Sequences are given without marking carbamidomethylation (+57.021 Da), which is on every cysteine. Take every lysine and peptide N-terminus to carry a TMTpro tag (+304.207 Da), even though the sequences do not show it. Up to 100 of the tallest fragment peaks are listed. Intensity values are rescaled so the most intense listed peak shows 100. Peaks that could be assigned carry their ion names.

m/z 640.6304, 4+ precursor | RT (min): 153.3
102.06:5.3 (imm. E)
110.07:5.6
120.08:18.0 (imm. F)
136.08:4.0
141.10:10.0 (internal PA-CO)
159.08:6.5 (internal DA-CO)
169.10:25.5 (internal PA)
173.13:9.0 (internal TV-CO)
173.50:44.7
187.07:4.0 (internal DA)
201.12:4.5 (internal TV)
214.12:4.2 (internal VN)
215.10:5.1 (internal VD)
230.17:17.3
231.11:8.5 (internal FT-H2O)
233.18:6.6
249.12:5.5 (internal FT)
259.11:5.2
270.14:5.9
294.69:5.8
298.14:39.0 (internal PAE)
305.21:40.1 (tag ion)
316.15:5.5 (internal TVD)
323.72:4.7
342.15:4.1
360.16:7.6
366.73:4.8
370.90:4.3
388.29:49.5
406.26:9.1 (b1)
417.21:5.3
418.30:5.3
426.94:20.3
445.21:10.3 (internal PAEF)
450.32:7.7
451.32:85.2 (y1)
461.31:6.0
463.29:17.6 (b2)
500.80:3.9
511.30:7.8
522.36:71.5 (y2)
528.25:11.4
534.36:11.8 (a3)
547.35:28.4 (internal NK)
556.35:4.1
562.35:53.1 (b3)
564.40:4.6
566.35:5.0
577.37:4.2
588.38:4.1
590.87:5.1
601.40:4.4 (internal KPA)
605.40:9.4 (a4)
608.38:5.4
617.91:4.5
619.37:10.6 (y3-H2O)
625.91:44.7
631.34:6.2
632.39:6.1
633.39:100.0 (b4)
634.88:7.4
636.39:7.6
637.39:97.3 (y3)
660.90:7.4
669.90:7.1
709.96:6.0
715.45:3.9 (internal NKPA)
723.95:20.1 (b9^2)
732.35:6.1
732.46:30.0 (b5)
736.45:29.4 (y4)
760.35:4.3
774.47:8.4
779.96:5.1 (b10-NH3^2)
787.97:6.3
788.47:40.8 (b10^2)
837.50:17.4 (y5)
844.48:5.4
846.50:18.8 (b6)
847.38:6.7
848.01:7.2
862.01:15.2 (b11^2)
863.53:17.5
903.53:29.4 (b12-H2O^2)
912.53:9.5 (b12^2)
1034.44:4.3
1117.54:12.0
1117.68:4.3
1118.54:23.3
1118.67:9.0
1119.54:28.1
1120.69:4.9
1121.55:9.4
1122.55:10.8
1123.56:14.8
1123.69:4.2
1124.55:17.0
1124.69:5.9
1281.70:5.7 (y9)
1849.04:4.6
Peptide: TGVAVNKPAEFTVDAK
Conf.: very high
Other possibilities: none
PTMs: only the fixed ones | Formula: C97[13C]21H194N22[15N]6O33 | Monoisotopic mass: 2558.4890 Da | Error: +1.4 ppm | Intensity explained: 61% | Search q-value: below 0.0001

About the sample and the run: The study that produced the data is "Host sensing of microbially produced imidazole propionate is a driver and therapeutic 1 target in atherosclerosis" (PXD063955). The sample comes from Mus musculus. The protease here was trypsin. The instrument was Orbitrap Fusion, and the fragmentation method was HCD.